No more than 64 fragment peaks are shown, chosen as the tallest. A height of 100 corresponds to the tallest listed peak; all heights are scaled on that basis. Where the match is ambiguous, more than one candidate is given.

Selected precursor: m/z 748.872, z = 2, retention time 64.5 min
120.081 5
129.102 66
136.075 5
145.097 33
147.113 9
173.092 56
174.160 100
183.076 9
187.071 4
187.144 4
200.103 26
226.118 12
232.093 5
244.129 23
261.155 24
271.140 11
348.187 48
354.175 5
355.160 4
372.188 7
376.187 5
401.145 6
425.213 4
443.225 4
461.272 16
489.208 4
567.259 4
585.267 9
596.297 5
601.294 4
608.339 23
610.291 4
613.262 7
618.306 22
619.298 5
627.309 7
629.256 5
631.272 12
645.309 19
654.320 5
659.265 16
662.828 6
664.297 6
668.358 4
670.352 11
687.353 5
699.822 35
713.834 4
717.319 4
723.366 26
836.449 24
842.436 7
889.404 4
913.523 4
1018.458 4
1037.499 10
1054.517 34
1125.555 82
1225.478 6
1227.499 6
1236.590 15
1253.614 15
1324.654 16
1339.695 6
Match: TAAQAW(+31.99)LDFISNK [0.90]
Modifications: dioxidation on W6
Formula: C67H101N17O22
Intensity explained: 67%
Bond coverage: 11 of 12
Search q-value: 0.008
Assigned peaks: 120.081 [immonium F], 129.102 [y1-H2O], 145.097 [a2], 147.113 [y1], 173.092 [b2], 200.103 [int. AQ], 226.118 [b3-H2O], 244.129 [b3], 261.155 [y2], 271.140 [int. AAQ], 348.187 [y3], 354.175 [b4-H2O], 355.160 [b4-NH3], 372.188 [b4], 376.187 [int. LDF], 425.213 [b5-H2O], 443.225 [b5], 461.272 [y4], 489.208 [int. AQAW(+31.99)], 608.339 [y5], 618.306 [y10-H2O²⁺], 627.309 [y10²⁺], 654.320 [y11-NH3²⁺], 662.828 [y11²⁺], 723.366 [y6], 836.449 [y7], 889.404 [b8], 1018.458 [b9-H2O], 1037.499 [y8-NH3], 1054.517 [y8], 1125.555 [y9], 1236.590 [b11], 1253.614 [y10], 1324.654 [y11]

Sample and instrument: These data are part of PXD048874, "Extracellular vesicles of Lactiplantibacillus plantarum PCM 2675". Conditions of this sample: organism: Lactiplantibacillus plantarum; strain: PCM 2675; material: extracellular vesicles; medium: MRS agar. Proteins were digested with trypsin. Recorded on Q Exactive HF.